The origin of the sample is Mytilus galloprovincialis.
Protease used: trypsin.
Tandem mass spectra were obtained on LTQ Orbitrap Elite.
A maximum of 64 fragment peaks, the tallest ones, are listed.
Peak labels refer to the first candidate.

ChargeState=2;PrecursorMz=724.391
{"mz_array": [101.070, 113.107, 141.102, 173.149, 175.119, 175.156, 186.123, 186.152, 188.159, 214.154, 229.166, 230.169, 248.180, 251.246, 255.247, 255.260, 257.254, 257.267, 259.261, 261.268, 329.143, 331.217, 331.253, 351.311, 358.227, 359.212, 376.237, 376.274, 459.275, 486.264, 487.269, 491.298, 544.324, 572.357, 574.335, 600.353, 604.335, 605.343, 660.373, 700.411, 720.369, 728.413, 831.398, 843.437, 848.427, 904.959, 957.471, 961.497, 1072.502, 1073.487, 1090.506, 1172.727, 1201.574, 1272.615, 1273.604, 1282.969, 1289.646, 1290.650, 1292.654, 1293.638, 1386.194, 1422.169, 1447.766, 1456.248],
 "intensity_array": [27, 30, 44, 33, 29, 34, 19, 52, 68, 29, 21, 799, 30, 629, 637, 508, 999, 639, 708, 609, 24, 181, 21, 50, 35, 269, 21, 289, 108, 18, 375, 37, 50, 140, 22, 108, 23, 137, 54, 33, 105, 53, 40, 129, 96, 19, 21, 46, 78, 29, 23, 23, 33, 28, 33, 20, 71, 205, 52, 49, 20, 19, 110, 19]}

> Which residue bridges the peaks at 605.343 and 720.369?
Here the gap is 115.026, a match for aspartate (D) with its residue mass of 115.027.

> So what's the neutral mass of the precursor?
Evaluating 2 × (m/z − 1.00728) gives 1446.767 Da.

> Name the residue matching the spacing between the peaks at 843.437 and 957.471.
For a gap of 114.034, the match is asparagine (N), with residue mass 114.043.

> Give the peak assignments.
| m/z | ion |
|---|---|
| 376.27 | y1 |
| 491.30 | y2 |
| 605.34 | y3 |
| 720.37 | y4 |
| 848.43 | y5 |
| 359.21 | b1 |
| 487.27 | b2 |
| 600.35 | b3 |
| 728.41 | b4 |
| 843.44 | b5 |
| 957.47 | b6 |
| 1072.50 | b7 |
| 831.40 | y5-17 |
| 331.22 | a1 |
| 459.28 | a2 |
| 572.36 | a3 |
| 700.41 | a4 |
| 1447.77 | parent |
| 101.07 | imm Q |
| 230.17 | intact tag |

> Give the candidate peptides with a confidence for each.
[+229.1629]-EQIQDNDK[+229.1629], 99%